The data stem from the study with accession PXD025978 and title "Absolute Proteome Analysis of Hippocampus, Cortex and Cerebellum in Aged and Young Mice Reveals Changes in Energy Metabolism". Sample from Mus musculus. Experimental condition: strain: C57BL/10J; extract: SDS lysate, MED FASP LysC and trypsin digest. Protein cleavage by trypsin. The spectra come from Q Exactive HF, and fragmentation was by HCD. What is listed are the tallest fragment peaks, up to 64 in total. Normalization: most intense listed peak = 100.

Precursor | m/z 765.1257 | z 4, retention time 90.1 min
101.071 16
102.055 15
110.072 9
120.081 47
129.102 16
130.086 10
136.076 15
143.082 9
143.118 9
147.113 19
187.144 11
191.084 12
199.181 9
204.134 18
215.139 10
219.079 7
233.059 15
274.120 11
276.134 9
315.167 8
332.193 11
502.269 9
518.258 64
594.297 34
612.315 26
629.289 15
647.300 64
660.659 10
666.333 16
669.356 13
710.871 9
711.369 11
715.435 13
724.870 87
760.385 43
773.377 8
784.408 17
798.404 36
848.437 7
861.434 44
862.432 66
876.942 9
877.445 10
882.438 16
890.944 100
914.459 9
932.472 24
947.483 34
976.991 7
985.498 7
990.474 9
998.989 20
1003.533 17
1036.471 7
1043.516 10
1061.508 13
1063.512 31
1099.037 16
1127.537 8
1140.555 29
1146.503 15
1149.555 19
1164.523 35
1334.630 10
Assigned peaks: 101.071 [Imm-Q] | 102.055 [a1] | 120.081 [Imm-F] | 129.102 [y1-H2O] | 130.086 [y1-NH3] | 136.076 [Imm-Y] | 147.113 [y1] | 204.134 [y2] | 215.139 [a2] | 233.059 [int(CE)] | 274.120 [int(GIC)] | 276.134 [int(QF)] | 315.167 [y3-NH3] | 332.193 [y3] | 502.269 [b8++] | 518.258 [y5] | 594.297 [b15+++] | 612.315 [b10++] | 629.289 [y6-H2O] | 647.300 [y6] | 666.333 [b17+++] | 724.870 [b12++] | 760.385 [y7] | 798.404 [b13++] | 861.434 [y8] | 862.432 [b14++] | 882.438 [b15-NH3++] | 890.944 [b15++] | 914.459 [y9-H2O] | 932.472 [y9] | 947.483 [b16++] | 990.474 [b17-NH3++] | 998.989 [b17++] | 1003.533 [b8] | 1061.508 [y10] | 1063.512 [b18++] | 1099.037 [b19++] | 1140.555 [b20-H2O++] | 1146.503 [y11-H2O] | 1149.555 [b20++] | 1164.523 [y11] | 1334.630 [y13]
Possible sequences:
#1 ELRLRGYDYGPQFQGICEATLEGEQGK (secure, 99%)
Calculated monoisotopic mass: 3056.4662 Da | Intensity explained: 84% | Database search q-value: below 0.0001 | From protein: Fatty acid synthase (Fasn, P19096) | Position in protein: 994-1020 | Precursor neutral mass: 3056.474 Da | Order not shown by the fragments: E1-D8, Y9-G10, P11-Q12, G23-E24